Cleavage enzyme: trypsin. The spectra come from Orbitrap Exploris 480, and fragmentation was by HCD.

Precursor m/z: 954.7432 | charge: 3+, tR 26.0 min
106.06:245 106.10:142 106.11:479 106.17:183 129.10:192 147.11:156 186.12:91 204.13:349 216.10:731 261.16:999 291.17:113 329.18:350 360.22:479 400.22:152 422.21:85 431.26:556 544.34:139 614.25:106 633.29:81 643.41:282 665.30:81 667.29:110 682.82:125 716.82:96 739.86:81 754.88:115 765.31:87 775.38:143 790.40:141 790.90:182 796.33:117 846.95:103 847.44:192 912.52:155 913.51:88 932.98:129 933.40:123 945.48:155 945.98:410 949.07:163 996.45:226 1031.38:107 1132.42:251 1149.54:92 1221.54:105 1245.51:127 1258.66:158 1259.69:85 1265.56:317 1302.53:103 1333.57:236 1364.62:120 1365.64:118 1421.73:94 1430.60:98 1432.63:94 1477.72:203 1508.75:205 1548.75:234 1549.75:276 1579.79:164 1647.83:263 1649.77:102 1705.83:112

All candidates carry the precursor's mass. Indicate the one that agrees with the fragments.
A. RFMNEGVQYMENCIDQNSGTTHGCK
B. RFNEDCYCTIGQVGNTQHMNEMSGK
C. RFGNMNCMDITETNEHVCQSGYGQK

B, i.e. RFNEDCYCTIGQVGNTQHMNEMSGK. Count the b and y ions that match: 1 for A, 17 for B and 1 for C.

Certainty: 0.99
Interpreted peaks:
129.10	y1-H2O
147.11	y1
186.12	y2-H2O
204.13	y2
291.17	y3
422.21	y4
614.25	b10-H2O^2
665.30	y6
667.29	y12^2
716.82	y13^2
765.31	b6
796.33	y7
933.40	y8
949.07	precursor-NH3^3
1031.38	b8
1132.42	b9
1245.51	b10
1302.53	b11
1333.57	y12
1430.60	b12
1432.63	y13
Probable second peptide in the scan: TNIASYSCRPGDVIAVGGK, 2+, precursor 954.49. Ions: b2 216.10, y3 261.16, b3 329.18, y4 360.22, b4 400.22, y5 431.26, y6 544.34, y7 643.41, y10 912.52, y13 1258.66, b12 1265.56, y14 1421.73, b14 1477.72, y15 1508.75, b15 1548.75, y16 1579.79